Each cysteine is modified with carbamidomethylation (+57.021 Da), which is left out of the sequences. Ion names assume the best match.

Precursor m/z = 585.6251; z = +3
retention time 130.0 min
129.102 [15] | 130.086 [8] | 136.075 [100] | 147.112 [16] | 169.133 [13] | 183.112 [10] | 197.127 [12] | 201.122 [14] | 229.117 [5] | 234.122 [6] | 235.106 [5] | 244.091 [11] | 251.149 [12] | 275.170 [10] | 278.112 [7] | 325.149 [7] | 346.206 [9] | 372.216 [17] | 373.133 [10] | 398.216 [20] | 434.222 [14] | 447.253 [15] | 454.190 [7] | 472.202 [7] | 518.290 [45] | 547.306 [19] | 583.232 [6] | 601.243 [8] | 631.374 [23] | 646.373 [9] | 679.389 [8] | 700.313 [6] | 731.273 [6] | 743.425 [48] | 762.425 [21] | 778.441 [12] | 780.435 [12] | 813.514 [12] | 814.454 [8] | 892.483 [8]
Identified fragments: 147.112 y1, 275.170 y3, 346.206 y4, 447.253 y5, 518.290 y6, 631.374 y7, 778.441 y8, 892.483 y9, 229.117 b2, 472.202 b4, 601.243 b5, 700.313 b6, 129.102 y1-H2O, 130.086 y1-NH3, 325.149 b3-H2O, 454.190 b4-H2O, 583.232 b5-H2O, 201.122 a2, 244.091 int. NE, 278.112 int. YN, 373.133 int. NEE, 136.075 Y immonium
Sequence: EVNEEVYNFLATAGAK
Match confidence: 0.99
Competing matches: none
PTMs: none
Chemical formula: C78H119N19O27
Theoretical neutral mass: 1753.8523 Da
Mass error: +0.7 ppm
Intensity explained: 58%
Backbone bonds with an ion: 12 of 15
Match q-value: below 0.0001
Protein: Aconitate hydratase, mitochondrial (ACO2, A0A671VX76)
Residues: 199-214
Precursor neutral mass: 1753.853 Da
Stretches of unproven order: E1-V2, N3-E4, G14-A15
Apparently also in the isolation window: IHFPLATYAPVISAEK/3 at m/z 586.33, with 251.149 b2, 398.216 b3, 434.222 y4, 547.306 y5, 646.373 y6, 679.389 b6, 743.425 y7, 780.435 b7

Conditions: The sample was prepared from Sparus aurata. Conditions of this sample: material: skin mucus; treatment: hypoxia. Enzyme: trypsin. Acquired on Q Exactive.